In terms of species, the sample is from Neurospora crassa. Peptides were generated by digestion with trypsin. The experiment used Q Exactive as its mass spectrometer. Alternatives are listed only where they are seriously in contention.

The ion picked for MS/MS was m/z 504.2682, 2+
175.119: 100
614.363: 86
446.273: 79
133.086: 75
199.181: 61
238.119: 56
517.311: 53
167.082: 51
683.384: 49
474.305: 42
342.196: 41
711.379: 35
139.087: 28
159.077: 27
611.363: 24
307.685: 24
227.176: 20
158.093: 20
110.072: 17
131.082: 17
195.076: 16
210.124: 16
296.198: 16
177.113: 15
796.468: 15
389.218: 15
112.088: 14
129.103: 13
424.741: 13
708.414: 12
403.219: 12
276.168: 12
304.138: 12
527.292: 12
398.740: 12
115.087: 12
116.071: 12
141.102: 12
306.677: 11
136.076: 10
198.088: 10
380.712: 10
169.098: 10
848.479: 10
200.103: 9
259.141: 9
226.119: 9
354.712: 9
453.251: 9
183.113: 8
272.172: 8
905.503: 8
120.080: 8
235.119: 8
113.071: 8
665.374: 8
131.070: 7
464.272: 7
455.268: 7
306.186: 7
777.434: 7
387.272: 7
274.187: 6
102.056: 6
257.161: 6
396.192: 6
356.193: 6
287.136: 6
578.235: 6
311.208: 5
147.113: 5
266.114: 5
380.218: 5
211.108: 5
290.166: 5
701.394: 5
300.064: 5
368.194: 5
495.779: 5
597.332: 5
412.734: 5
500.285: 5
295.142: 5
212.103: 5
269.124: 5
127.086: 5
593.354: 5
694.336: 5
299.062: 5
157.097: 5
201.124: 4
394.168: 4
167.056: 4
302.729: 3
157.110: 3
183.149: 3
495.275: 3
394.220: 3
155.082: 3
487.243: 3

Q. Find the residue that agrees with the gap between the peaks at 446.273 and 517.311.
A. The spacing of 71.038 matches alanine (A), whose residue mass is 71.037.

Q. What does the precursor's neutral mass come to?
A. From (m/z − 1.00728) × 2 we get 1006.522 Da.

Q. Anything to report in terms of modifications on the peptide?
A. Yes, this peptide has phosphorylation on S3.

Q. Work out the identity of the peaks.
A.
ion	m/z
y1 +R	175.119
y2 +T	276.168
y4 +GI	446.273
y5 +A	517.311
y6 +P	614.363
y6 2+	307.685
b2 +LL	227.176
y1-H2O	157.110
y1-NH3	158.093
y2-NH3	259.141
y5-NH3	500.285
y6-NH3	597.332
y7-H3PO4	683.384
y7-H3PO4 2+	342.196
y8-H3PO4	796.468
y8-H3PO4 2+	398.740
b3-H3PO4	296.198
a2	199.181
int. PAG	226.119
imm(R-NH3)	112.088

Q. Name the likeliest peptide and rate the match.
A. LLS(ph)PAGITR, probability 0.99